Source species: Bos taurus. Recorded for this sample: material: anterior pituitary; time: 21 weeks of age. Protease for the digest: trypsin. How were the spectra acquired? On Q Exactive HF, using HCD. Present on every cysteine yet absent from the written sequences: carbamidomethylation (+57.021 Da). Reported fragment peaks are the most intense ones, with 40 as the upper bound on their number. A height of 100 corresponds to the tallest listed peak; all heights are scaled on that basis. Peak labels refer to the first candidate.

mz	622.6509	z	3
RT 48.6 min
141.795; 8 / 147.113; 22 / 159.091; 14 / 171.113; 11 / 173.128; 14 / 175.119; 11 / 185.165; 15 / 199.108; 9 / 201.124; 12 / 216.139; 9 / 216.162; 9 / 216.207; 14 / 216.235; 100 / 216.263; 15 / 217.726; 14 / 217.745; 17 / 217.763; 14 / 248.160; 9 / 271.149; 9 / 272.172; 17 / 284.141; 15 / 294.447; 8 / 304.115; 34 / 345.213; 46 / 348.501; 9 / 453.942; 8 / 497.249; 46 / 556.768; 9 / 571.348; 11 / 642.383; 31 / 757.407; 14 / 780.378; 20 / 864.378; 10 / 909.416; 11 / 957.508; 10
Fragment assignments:
147.113	y1
248.160	y2
345.213	y3
642.383	y6
757.407	y7
957.508	y9
271.149	b2
497.249	b4
780.378	b6
909.416	b7
159.091	W immonium
Suggested sequence: RNPEPWETVDPTVPTK [0.99]
Mods: none | Elemental formula: C83H128N22O27 | Precursor mass error: -0.6 ppm | Protein match: Chromosome 10 C15orf48 homolog (C10H15orf48, A5PK67) | Organism: Bos taurus | Neutral mass: 1864.931 Da | Order not shown by the fragments: R1-N2, P3-E4, P5-W6, T8-V9, P11-V13